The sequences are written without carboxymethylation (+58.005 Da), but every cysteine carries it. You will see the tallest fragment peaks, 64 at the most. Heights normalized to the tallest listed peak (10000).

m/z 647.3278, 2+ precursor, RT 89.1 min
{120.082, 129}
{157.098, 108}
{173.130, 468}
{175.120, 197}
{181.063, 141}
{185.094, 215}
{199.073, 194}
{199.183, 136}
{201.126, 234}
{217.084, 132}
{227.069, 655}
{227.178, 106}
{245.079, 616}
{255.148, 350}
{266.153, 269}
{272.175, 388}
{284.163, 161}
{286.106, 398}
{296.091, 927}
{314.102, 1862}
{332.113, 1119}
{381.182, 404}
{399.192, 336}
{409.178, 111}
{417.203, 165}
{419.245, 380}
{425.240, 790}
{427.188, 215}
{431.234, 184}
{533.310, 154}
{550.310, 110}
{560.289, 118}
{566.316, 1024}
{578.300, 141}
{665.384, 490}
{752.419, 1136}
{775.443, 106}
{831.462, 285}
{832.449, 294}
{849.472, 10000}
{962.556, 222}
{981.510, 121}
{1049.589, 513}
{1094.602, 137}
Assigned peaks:
| m/z | ion |
|---|---|
| 175.120 | y1 |
| 272.175 | y2 |
| 419.245 | y3 |
| 566.316 | y4 |
| 665.384 | y5 |
| 752.419 | y6 |
| 849.472 | y7 |
| 425.240 | y7(2+) |
| 962.556 | y8 |
| 1049.589 | y9 |
| 245.079 | b2 |
| 332.113 | b3 |
| 255.148 | y2-NH3 |
| 831.462 | y7-H2O |
| 832.449 | y7-NH3 |
| 227.069 | b2-H2O |
| 314.102 | b3-H2O |
| 427.188 | b4-H2O |
| 217.084 | a2 |
| 157.098 | internal PS-CO |
| 173.130 | internal SL-CO |
| 185.094 | internal PS |
| 201.126 | internal SL |
| 266.153 | internal PSV-H2O |
| 284.163 | internal PSV |
| 431.234 | internal PSVF |
| 578.300 | internal PSVFF |
| 120.082 | imm F |
Peptide call: EDSLPSVFFPR [99%]
Precursor error: +0.7 ppm; Share of listed intensity explained: 86%; Backbone bonds with an ion: 9 of 10; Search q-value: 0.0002; Neutral mass: 1292.641 Da; Order not fixed by the main ion series: E1-D2

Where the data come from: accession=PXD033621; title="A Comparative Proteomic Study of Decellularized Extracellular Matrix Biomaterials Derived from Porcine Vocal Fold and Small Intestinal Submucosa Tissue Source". The sample was taken from Sus scrofa. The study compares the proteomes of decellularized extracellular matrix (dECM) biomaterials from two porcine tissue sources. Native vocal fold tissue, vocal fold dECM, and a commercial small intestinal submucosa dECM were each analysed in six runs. enzyme=trypsin. The spectra were recorded on Orbitrap Fusion.